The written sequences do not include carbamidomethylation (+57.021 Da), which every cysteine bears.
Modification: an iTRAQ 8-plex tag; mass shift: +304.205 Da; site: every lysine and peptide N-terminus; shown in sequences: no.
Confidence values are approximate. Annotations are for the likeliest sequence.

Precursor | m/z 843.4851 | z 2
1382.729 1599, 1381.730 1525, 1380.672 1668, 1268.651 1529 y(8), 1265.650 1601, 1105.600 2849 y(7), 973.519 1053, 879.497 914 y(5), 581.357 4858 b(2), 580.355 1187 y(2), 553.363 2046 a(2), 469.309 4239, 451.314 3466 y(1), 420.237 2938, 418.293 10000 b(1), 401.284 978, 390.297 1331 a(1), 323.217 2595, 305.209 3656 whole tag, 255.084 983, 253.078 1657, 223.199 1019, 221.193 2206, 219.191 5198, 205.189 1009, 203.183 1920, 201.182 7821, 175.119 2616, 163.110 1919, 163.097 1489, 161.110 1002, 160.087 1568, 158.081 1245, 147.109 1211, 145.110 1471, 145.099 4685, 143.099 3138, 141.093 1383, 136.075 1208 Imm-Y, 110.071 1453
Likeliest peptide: LYPEAVEEK
Match probability: 0.99
Mass error: +3.5 ppm
Intensity explained: 34%
Backbone bonds with an ion: 5 of 8
From protein: Putative HIG1 domain family member 1C-like isoform X2 (C7M84_005759, A0A423TGW4)
Organism: Penaeus vannamei
Order not shown by the fragments: P3-E4, A5-E7

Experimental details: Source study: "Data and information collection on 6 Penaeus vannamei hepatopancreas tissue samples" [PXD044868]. Sample source (organism): Penaeus vannamei. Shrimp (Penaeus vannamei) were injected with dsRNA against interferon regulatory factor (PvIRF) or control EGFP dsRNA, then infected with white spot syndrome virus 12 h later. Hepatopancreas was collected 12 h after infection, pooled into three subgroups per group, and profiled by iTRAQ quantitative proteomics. Recorded for this sample: material: hepatopancreas; treatment: white spot syndrome virus infection; time: 12 h post infection. The proteins were cleaved with trypsin. Source instrument: Q Exactive HF.